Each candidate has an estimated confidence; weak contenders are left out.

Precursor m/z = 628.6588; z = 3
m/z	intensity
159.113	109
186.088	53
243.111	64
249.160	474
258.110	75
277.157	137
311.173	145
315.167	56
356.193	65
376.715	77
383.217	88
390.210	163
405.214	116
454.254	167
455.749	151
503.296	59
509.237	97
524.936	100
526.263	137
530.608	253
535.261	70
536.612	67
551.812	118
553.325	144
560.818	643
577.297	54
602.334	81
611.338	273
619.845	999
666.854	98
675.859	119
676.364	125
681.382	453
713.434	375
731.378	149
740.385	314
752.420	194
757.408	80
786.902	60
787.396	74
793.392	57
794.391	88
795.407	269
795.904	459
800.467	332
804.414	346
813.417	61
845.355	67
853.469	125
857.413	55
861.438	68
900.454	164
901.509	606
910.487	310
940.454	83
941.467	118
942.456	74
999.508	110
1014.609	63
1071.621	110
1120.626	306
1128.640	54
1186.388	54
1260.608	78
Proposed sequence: YLQEETPLGTAGAVAHAR (0.99)
Mass error: +0.4 ppm
Matched intensity: 54%
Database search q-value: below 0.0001
Organism: Ferrimicrobium acidiphilum
Order not fixed by the main ion series: Y1-L2, P7-L8, H16-R18
Peak labels: a2 = 249.160 | internal-QE = 258.110 | b2 = 277.157 | y8²⁺ = 376.715 | y3 = 383.217 | b3 = 405.214 | y4 = 454.254 | y10²⁺ = 455.749 | y16³⁺ = 536.612 | y12-H2O²⁺ = 551.812 | y5 = 553.325 | y12²⁺ = 560.818 | y13-H2O²⁺ = 602.334 | y13²⁺ = 611.338 | y14-H2O²⁺ = 666.854 | y14²⁺ = 675.859 | y14²⁺ M+1 = 676.364 | y7 = 681.382 | y15-H2O²⁺ = 731.378 | y15²⁺ = 740.385 | y8 = 752.420 | y16-H2O²⁺ = 795.407 | y16-NH3²⁺ = 795.904 | y16²⁺ = 804.414 | y9 = 853.469 | y10 = 910.487 | y12 = 1120.626 | b12 = 1260.608
Probably co-isolated: QGGITSPIIGASR (2+), giving b2 = 186.088 | b3 = 243.111 | b4 = 356.193 | y4 = 390.210 | y5 = 503.296 | y7 = 713.434 | y8 = 800.467 | y9 = 901.509 | y11 = 1071.621 | y12 = 1128.640

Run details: Species of origin: Ferrimicrobium acidiphilum DSM 19497. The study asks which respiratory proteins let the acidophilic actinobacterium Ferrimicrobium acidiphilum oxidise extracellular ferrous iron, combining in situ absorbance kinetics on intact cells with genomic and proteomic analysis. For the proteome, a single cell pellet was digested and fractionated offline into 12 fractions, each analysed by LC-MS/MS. Conditions of this sample: strain: DSM 19497; material: cells. Enzymatic digestion was performed using trypsin. Fragmentation: HCD; instrument: Orbitrap Fusion.